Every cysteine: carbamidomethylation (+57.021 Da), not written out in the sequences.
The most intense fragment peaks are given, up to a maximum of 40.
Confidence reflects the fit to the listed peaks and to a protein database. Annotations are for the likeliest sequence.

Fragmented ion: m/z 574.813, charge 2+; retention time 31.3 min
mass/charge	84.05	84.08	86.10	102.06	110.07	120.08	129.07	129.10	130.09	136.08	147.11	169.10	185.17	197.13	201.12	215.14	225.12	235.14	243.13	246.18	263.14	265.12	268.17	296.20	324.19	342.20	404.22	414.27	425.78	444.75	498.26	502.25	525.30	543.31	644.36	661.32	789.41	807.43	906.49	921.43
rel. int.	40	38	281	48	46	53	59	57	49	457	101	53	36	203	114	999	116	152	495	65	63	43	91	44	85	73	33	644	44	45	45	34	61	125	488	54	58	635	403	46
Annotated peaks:
y1 147.11
y2 246.18
y4 414.27
y5 543.31
y6 644.36
y7 807.43
y7^2+ 404.22
y8 906.49
b2 243.13
b3 342.20
y1-18 129.10
y1-17 130.09
y5-18 525.30
y7-18 789.41
y8-18^2+ 444.75
b2-18 225.12
b3-18 324.19
a1 102.06
a2 215.14
PA internal 169.10
VY-28 internal 235.14
VY internal 263.14
YT internal 265.12
PAV internal 268.17
imm(E-18) 84.05
imm(K-17) 84.08
imm(L/I) 86.10
imm(Y) 136.08
Plausible peptides:
1. EIVYTEPAVK (firm, 99%)
Elemental formula: C53H85N11O17; Calculated monoisotopic mass: 1147.6125 Da; Explained intensity: 88%; Backbone bonds with an ion: 7 of 9; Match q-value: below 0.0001; Protein: Elongation factor P (efp, Q0K8N9); Position in protein: 131-140; Neutral mass: 1147.611 Da; Order not fixed by the main ion series: E1-I2, P7-A8

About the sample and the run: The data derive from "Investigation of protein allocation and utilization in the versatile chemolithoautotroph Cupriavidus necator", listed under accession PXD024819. The analysed material came from Cupriavidus necator H16. The sample: strain: H16 (DSM 428); genome: GCA_000009285.2; material: whole cells; setting: chemostat steady state; medium: minimal medium, ammonium limitation (fructose carbon source); dilution rate: 0.20 per hour. Digestion was done with trypsin. Fragmentation by HCD; spectra measured on Q Exactive HF.